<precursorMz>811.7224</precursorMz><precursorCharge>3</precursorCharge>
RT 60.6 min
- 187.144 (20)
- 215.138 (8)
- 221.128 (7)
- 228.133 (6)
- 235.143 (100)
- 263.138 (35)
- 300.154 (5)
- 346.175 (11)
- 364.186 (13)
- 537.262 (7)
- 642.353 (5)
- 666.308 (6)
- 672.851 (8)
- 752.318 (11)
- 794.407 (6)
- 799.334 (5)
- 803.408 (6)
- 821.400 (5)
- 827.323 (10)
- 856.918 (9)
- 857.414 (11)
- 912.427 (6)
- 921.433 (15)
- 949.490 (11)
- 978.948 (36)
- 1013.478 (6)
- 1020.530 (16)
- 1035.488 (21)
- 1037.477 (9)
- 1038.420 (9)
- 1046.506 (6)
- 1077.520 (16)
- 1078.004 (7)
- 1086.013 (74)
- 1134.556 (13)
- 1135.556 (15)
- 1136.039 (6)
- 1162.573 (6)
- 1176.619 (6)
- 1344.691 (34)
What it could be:
* YVTLDEAC(+57.02)HPLGPWKENFEK, very high
Intensity explained: 75% | Backbone bonds with an ion: 12 of 19 | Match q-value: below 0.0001 | Protein match: Deltamethrin resistance protein prag01 domain-containing protein (100113951, A0A7M7J6L8) | Protein positions: 32-51 | Organism: Nasonia vitripennis | Neutral mass: 2432.145 Da
Peak assignments: {"235.14": "a2", "1086.01": "y18(2+)", "978.95": "y16(2+)", "263.14": "b2", "1344.69": "y11", "1035.49": "y17(2+)", "187.14": "TL-CO internal", "921.43": "y15(2+)", "1135.56": "y19(2+)", "1134.56": "y9", "364.19": "b3", "857.41": "y14(2+) 13C", "346.18": "b3-H2O", "856.92": "y14(2+)", "215.14": "TL internal", "672.85": "y11(2+)", "537.26": "y4", "794.41": "y6", "666.31": "y5", "912.43": "y15-H2O(2+)", "821.40": "y13(2+)"}

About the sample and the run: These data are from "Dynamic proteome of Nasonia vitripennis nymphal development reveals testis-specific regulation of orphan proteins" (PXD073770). The sample was prepared from Nasonia vitripennis. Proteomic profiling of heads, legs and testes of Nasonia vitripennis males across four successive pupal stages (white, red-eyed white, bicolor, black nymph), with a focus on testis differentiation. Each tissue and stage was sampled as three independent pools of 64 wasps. Digestion of the proteins employed trypsin. Data were collected on Q Exactive HF.